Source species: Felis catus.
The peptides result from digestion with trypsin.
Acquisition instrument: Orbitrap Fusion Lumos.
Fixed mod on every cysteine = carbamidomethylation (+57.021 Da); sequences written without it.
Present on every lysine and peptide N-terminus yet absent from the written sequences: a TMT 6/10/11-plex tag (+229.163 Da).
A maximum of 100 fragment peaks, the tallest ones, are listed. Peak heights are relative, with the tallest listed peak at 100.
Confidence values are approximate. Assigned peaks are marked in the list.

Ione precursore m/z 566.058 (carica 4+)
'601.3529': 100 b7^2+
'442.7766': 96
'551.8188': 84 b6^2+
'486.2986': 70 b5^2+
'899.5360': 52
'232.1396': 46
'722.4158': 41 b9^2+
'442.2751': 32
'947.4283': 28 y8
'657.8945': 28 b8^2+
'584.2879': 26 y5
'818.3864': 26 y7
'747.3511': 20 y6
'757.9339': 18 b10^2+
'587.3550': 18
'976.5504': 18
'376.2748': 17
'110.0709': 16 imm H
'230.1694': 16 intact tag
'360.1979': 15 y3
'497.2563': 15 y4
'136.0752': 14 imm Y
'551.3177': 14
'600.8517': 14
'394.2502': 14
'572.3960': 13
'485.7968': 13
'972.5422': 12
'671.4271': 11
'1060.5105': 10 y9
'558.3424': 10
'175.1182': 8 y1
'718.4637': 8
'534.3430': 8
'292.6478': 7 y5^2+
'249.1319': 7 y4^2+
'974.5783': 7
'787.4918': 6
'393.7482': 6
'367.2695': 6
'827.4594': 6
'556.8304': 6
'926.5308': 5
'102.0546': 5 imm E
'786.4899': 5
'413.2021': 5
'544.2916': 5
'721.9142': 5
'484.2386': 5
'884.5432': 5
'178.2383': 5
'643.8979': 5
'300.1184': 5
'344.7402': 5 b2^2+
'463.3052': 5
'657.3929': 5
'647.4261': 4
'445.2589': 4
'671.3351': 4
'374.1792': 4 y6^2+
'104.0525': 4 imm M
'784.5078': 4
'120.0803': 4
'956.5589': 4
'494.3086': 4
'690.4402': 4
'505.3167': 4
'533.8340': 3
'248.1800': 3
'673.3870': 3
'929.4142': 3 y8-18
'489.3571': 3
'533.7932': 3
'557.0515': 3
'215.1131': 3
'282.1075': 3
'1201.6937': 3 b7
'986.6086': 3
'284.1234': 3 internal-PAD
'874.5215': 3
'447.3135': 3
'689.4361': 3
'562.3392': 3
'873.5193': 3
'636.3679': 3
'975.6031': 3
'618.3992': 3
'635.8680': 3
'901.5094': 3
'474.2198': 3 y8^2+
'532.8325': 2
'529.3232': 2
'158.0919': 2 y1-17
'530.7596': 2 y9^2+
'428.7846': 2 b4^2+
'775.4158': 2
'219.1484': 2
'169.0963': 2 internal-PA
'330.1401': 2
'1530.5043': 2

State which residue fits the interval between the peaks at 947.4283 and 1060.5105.
Gap: 113.0822 | Match: leucine or isoleucine (L/I) | Residue mass: 113.0841

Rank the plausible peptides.
TKPADMVIEAYSHGQR
Est. probability: 95%